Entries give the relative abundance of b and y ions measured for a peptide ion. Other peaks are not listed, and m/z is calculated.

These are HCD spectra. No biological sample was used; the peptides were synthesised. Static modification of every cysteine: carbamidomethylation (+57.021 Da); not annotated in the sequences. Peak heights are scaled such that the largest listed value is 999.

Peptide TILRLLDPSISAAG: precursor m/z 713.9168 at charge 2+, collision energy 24
1280.757 <91> [b12+]
1212.695 <32> [y12+]
1209.720 <148> [b11+]
1122.688 <520> [b10+]
1099.611 <12> [y11+]
1009.604 <266> [b9+]
943.509 <10> [y10+]
922.572 <28> [b8+]
830.425 <7> [y9+]
825.519 <999> [b7+]
717.341 <178> [y8+]
710.492 <738> [b6+]
676.401 <639> [b13++]
640.882 <331> [b12++]
605.364 <663> [b11++]
602.314 <448> [y7+]
597.408 <49> [b5+]
561.848 <335> [b10++]
505.306 <127> [b9++]
484.324 <56> [b4+]
461.790 <36> [b8++]
418.230 <70> [y5+]
328.223 <17> [b3+]
305.146 <324> [y4+]
218.114 <154> [y3+]
215.139 <123> [b2+]
147.076 <290> [y2+]

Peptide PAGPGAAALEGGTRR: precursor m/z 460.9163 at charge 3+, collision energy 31
930.512 <8> [y9+]
675.353 <16> [y6+]
642.344 <812> [y14++]
606.826 <999> [y13++]
593.304 <18> [b8+]
578.315 <307> [y12++]
546.311 <32> [y5+]
529.789 <116> [y11++]
522.267 <12> [b7+]
501.278 <43> [y10++]
465.759 <54> [y9++]
451.230 <20> [b6+]
430.241 <23> [y8++]
394.722 <7> [y7++]
380.193 <9> [b5+]
338.180 <9> [y6++]
323.171 <5> [b4+]
273.659 <34> [y5++]
226.119 <112> [b3+]
175.119 <60> [y1+]
169.097 <211> [b2+]

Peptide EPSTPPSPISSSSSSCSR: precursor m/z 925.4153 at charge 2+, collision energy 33
1623.728 <4> [y16+]
1536.696 <3> [y15+]
1435.648 <183> [y14+]
1338.595 <131> [y13+]
1241.543 <36> [y12+]
1154.511 <198> [y11+]
1057.458 <13> [y10+]
944.374 <91> [y9+]
860.894 <5> [y17++]
857.342 <37> [y8+]
770.310 <23> [y7+]
768.852 <15> [y15++]
718.328 <999> [y14++]
696.320 <4> [b7+]
683.278 <21> [y6+]
669.801 <39> [y13++]
621.275 <15> [y12++]
596.246 <11> [y5+]
577.759 <36> [y11++]
512.235 <3> [b5+]
509.214 <10> [y4+]
422.182 <10> [y3+]
415.182 <24> [b4+]
262.151 <5> [y2+]
227.103 <11> [b2+]
175.119 <5> [y1+]

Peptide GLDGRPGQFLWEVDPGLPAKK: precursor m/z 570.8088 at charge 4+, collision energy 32
1239.673 <86> [y11+]
1227.627 <35> [b11+]
1053.594 <135> [y10+]
1041.548 <109> [b10+]
928.464 <141> [b9+]
924.551 <199> [y9+]
825.483 <271> [y8+]
781.395 <107> [b8+]
750.417 <63> [y13++]
710.456 <999> [y7+]
704.041 <150> [y19+++]
678.838 <93> [b12++]
676.882 <42> [y12++]
665.699 <26> [y18+++]
653.337 <25> [b7+]
620.340 <196> [y11++]
614.317 <134> [b11++]
613.403 <115> [y6+]
556.382 <40> [y5+]
527.301 <131> [y10++]
521.277 <97> [b10++]
499.262 <92> [b5+]
464.735 <106> [b9++]
462.779 <42> [y9++]
443.298 <606> [y4+]
413.245 <84> [y8++]
391.201 <61> [b8++]
355.732 <806> [y7++]
346.245 <34> [y3+]
307.205 <15> [y6++]
286.140 <62> [b3+]
275.208 <56> [y2+]
222.152 <60> [y4++]
171.113 <362> [b2+]
147.113 <158> [y1+]

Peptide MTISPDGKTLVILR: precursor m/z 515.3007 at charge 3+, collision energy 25
1198.715 <12> [y11+]
1143.608 <3> [b11+]
1111.683 <34> [y10+]
1044.539 <7> [b10+]
1014.631 <13> [y9+]
931.455 <8> [b9+]
899.604 <23> [y8+]
842.582 <7> [y7+]
830.408 <5> [b8+]
714.487 <93> [y6+]
706.927 <763> [y13++]
702.313 <1> [b7+]
656.403 <999> [y12++]
645.291 <10> [b6+]
613.440 <52> [y5+]
599.861 <936> [y11++]
572.308 <2> [b11++]
556.345 <762> [y10++]
522.773 <6> [b10++]
507.819 <37> [y9++]
500.355 <106> [y4+]
466.231 <6> [b9++]
450.305 <133> [y8++]
433.212 <51> [b4+]
421.795 <4> [y7++]
415.707 <1> [b8++]
401.287 <73> [y3+]
357.747 <5> [y6++]
346.180 <24> [b3+]
307.223 <3> [y5++]
288.203 <23> [y2+]
250.681 <8> [y4++]
233.095 <349> [b2+]
201.147 <4> [y3++]
175.119 <25> [y1+]

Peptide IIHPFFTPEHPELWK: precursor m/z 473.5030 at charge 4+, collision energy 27
1283.642 <68> [y10+]
1136.573 <57> [y9+]
1035.526 <223> [y8+]
938.473 <40> [y7+]
809.430 <135> [y6+]
779.906 <22> [b13++]
764.385 <940> [y12++]
755.424 <305> [b6+]
723.364 <33> [b12++]
715.859 <95> [y11++]
672.372 <410> [y5+]
642.325 <144> [y10++]
608.355 <220> [b5+]
593.307 <242> [y14+++]
575.319 <39> [y4+]
568.790 <308> [y9++]
555.612 <261> [y13+++]
518.267 <999> [y8++]
509.926 <289> [y12+++]
469.740 <32> [y7++]
461.287 <9> [b4+]
446.276 <48> [y3+]
428.739 <35> [b7++]
407.213 <7> [b10+++]
405.219 <141> [y6++]
379.529 <37> [y9+++]
378.216 <20> [b6++]
364.234 <333> [b3+]
345.847 <120> [y8+++]
336.689 <215> [y5++]
333.192 <86> [y2+]
304.681 <34> [b5++]
288.163 <6> [y4++]
227.175 <37> [b2+]
182.621 <5> [b3++]
147.113 <96> [y1+]

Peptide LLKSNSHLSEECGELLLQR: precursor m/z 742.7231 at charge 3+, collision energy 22
1333.642 <300> [y11+]
1000.497 <974> [y17++]
988.524 <240> [y8+]
936.449 <730> [y16++]
905.954 <347> [b16++]
892.933 <145> [y15++]
849.412 <375> [b15++]
828.494 <330> [y7+]
792.870 <486> [b14++]
792.396 <131> [y13++]
728.348 <395> [b13++]
723.867 <100> [y12++]
699.838 <289> [b12++]
667.324 <999> [y11++]
642.430 <319> [y5+]
619.822 <412> [b11++]
555.301 <179> [b10++]
529.346 <352> [y4+]
494.766 <137> [y8++]
490.780 <183> [b9++]
447.264 <181> [b8++]
416.262 <287> [y3+]
390.722 <95> [b7++]
303.178 <209> [y2+]
227.175 <208> [b2+]
175.119 <258> [y1+]

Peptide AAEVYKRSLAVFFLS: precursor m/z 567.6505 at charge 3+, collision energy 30
1482.810 <32> [b13+]
1335.742 <67> [b12+]
1188.674 <49> [b11+]
1089.605 <51> [b10+]
1018.568 <27> [b9+]
905.484 <29> [b8+]
798.451 <63> [b14++]
741.909 <448> [b13++]
683.376 <39> [y6+]
668.375 <999> [b12++]
612.339 <22> [y5+]
594.840 <362> [b11++]
545.306 <102> [b10++]
534.256 <68> [b5+]
509.788 <24> [b9++]
371.193 <238> [b4+]
272.124 <545> [b3+]
219.134 <253> [y2+]
143.081 <322> [b2+]
106.050 <762> [y1+]